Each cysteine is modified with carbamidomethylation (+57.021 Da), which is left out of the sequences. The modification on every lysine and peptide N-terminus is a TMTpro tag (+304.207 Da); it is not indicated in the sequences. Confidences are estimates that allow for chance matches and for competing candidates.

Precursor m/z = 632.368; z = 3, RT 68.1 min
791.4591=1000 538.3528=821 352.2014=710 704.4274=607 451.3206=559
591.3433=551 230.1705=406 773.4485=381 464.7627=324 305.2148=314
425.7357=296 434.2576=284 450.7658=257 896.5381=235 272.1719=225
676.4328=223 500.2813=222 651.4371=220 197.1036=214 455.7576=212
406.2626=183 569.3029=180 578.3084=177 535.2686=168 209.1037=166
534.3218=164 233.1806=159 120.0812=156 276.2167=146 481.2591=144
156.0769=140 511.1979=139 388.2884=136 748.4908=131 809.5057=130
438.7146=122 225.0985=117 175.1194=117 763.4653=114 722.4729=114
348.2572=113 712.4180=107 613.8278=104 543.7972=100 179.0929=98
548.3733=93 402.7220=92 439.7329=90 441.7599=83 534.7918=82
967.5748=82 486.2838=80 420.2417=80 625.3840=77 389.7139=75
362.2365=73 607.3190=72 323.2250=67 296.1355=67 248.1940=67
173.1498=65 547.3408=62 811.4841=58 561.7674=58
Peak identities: 451.3206 [y(1) +K] | 538.3528 [y(2) +S] | 651.4371 [y(3) +I] | 722.4729 [y(4) +A] | 809.5057 [y(5) +S] | 896.5381 [y(6) +S] | 967.5748 [y(7) +A] | 406.2626 [b(1) +T] | 534.3218 [b(2) +Q] | 591.3433 [b(3) +G] | 704.4274 [b(4) +L] | 791.4591 [b(5) +S] | 464.7627 [b(6)++ +H] | 500.2813 [b(7)++ +A] | 543.7972 [b(8)++ +S] | 773.4485 [b(5)-H2O] | 455.7576 [b(6)-H2O++] | 534.7918 [b(8)-H2O++] | 578.3084 [b(9)-H2O++] | 613.8278 [b(10)-H2O++] | 676.4328 [a(4)] | 763.4653 [a(5)] | 197.1036 [SH-CO internal] | 209.1037 [HA internal] | 225.0985 [SH internal] | 296.1355 [SHA internal] | 305.2148 [tag ion]
Potential peptides:
1. TQGLSHASSAISK - secure
Modified residues: only the fixed ones
Share of listed intensity explained: 58%
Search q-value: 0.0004
Protein match: Homer protein homolog 1 (Homer1, Q9Z214)
Species: Rattus norvegicus
Observed mass: 1894.082 Da
Order not shown by the fragments: none

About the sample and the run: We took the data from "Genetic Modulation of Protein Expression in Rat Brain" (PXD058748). The sample derives from Rattus norvegicus. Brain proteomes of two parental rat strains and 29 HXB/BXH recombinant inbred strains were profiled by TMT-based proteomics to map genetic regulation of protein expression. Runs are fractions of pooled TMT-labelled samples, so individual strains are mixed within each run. Conditions of this sample: material: whole brain. Protease used: trypsin. The spectra come from Orbitrap Fusion, and fragmentation was by HCD.